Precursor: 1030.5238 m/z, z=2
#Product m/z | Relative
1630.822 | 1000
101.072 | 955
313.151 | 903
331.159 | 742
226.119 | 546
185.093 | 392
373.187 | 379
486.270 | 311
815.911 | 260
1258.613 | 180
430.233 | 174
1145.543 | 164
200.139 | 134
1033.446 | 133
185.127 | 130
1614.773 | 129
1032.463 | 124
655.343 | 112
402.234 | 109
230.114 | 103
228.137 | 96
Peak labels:
y(1)+: 185.127
y(8)+: 1032.463
y(9)+: 1145.543
y(13)+: 1630.822
y(13)++: 815.911
b(3)+: 331.159
b(4)+: 430.233
b(6)+: 655.343
b(11)+: 1258.613
b(2)-H2O+: 185.093
b(3)-H2O+: 313.151
a(4)+: 402.234
internal PQ: 226.119
internal TQ: 230.114
internal PQF: 373.187
internal PQFI: 486.270
imm(Q): 101.072
Ranking:
1. TTQVPQFILDDFIQNDR(+10.01), probability 90%
Modified residues: a heavy SILAC label on R17
Monoisotopic mass: 2059.0250 Da
Cleavages seen: 7 of 16
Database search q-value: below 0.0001
Measured neutral mass: 2059.033 Da

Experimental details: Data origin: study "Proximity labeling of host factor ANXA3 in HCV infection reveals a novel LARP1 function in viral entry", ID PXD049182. Experimental condition: organism: Homo sapiens; hepatitis C virus; strain: Huh7.5; material: cell lysate streptavidin pull-down; extract: biotinylated proteins, streptavidin enrichment, in-gel trypsin digest. Enzymatic digestion was performed using trypsin. Data were collected with HCD fragmentation on Q Exactive.